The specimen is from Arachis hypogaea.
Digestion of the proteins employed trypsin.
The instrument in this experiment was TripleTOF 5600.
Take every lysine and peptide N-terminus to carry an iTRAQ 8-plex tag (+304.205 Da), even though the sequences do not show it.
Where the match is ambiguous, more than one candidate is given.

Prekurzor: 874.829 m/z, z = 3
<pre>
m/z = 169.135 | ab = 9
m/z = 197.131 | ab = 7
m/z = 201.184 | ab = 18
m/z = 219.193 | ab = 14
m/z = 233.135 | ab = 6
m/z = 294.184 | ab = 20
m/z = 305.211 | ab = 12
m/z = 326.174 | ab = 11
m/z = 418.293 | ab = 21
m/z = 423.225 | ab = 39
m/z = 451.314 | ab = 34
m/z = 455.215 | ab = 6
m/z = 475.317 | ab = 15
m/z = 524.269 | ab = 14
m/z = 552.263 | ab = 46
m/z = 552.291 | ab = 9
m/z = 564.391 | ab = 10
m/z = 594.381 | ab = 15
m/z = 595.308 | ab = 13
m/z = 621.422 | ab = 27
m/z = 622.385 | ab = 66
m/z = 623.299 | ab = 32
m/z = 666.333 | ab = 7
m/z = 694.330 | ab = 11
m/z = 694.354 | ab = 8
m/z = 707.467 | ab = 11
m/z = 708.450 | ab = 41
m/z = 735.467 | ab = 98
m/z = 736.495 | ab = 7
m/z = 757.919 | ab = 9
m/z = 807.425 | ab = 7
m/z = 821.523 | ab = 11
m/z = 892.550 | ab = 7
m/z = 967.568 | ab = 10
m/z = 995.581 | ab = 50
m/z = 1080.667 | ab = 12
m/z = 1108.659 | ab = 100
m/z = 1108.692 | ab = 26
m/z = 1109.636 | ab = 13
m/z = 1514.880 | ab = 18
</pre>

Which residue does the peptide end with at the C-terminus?
Lysine, symbol K.

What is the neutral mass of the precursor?
Computed: 2621.465 Da. Method: (m/z − 1.00728) × 3.

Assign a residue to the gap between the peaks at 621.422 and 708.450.
Observed difference: 87.028. Matching residue: serine (S). Residue mass: 87.032.

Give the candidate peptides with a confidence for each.
1) LGFLPYLPPVEEAAISGLK (0.99)

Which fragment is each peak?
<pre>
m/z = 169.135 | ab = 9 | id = ?
m/z = 197.131 | ab = 7 | id = ?
m/z = 201.184 | ab = 18 | id = ?
m/z = 219.193 | ab = 14 | id = ?
m/z = 233.135 | ab = 6 | id = ?
m/z = 294.184 | ab = 20 | id = ?
m/z = 305.211 | ab = 12 | id = whole tag
m/z = 326.174 | ab = 11 | id = ?
m/z = 418.293 | ab = 21 | id = b1
m/z = 423.225 | ab = 39 | id = internal-PPVE
m/z = 451.314 | ab = 34 | id = y1
m/z = 455.215 | ab = 6 | id = internal-PVEE
m/z = 475.317 | ab = 15 | id = b2
m/z = 524.269 | ab = 14 | id = ?
m/z = 552.263 | ab = 46 | id = internal-PPVEE
m/z = 552.291 | ab = 9 | id = ?
m/z = 564.391 | ab = 10 | id = y2
m/z = 594.381 | ab = 15 | id = a3
m/z = 595.308 | ab = 13 | id = ?
m/z = 621.422 | ab = 27 | id = y3
m/z = 622.385 | ab = 66 | id = b3
m/z = 623.299 | ab = 32 | id = internal-PPVEEA
m/z = 666.333 | ab = 7 | id = ?
m/z = 694.330 | ab = 11 | id = ?
m/z = 694.354 | ab = 8 | id = ?
m/z = 707.467 | ab = 11 | id = a4
m/z = 708.450 | ab = 41 | id = y4
m/z = 735.467 | ab = 98 | id = b4
m/z = 736.495 | ab = 7 | id = ?
m/z = 757.919 | ab = 9 | id = ?
m/z = 807.425 | ab = 7 | id = ?
m/z = 821.523 | ab = 11 | id = y5
m/z = 892.550 | ab = 7 | id = ?
m/z = 967.568 | ab = 10 | id = ?
m/z = 995.581 | ab = 50 | id = b6
m/z = 1080.667 | ab = 12 | id = a7
m/z = 1108.659 | ab = 100 | id = b7
m/z = 1108.692 | ab = 26 | id = ?
m/z = 1109.636 | ab = 13 | id = ?
m/z = 1514.880 | ab = 18 | id = y12
</pre>